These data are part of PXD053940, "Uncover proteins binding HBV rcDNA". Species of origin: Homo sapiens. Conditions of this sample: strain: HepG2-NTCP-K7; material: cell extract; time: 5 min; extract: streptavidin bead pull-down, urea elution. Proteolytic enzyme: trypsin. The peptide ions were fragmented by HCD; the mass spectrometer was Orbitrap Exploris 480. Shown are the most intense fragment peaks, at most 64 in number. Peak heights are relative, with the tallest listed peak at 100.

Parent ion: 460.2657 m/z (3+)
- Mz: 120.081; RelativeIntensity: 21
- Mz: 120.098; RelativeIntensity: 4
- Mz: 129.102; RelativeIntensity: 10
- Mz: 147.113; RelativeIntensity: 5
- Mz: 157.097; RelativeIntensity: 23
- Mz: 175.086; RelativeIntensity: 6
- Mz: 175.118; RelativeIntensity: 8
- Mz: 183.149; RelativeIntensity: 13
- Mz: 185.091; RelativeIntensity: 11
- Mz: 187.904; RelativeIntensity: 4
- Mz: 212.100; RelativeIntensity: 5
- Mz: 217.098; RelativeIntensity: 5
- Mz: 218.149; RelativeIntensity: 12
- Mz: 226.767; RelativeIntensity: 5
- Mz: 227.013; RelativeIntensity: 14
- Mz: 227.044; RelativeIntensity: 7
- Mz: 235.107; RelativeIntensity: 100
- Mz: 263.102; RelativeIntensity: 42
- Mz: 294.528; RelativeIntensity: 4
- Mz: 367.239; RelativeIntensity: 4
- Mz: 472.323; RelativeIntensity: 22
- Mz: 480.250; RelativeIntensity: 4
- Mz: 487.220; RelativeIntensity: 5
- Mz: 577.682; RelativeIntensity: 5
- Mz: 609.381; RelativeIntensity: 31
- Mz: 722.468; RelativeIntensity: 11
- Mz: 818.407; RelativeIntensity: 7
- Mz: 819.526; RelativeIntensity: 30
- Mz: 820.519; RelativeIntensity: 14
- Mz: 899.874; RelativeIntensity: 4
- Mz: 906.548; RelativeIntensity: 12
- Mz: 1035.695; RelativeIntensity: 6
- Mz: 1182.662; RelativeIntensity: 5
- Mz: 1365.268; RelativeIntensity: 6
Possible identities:
1. DFLPSPLHALLR [firm]
Modifications: none | Chemical formula: C65H103N17O16 | Theoretical neutral mass: 1377.7769 Da | Error: -1.2 ppm | From protein: Death-associated protein kinase 1 (DAPK1, P53355) | Neutral mass: 1377.775 Da | Stretches of unproven order: D1-F2, L3-P4, A9-L11
Assigned peaks:
- 120.081: imm(F)
- 157.097: internal PS-CO
- 175.118: y1
- 185.091: internal PS
- 235.107: a2
- 263.102: b2
- 472.323: y4
- 609.381: y5
- 722.468: y6
- 819.526: y7
- 906.548: y8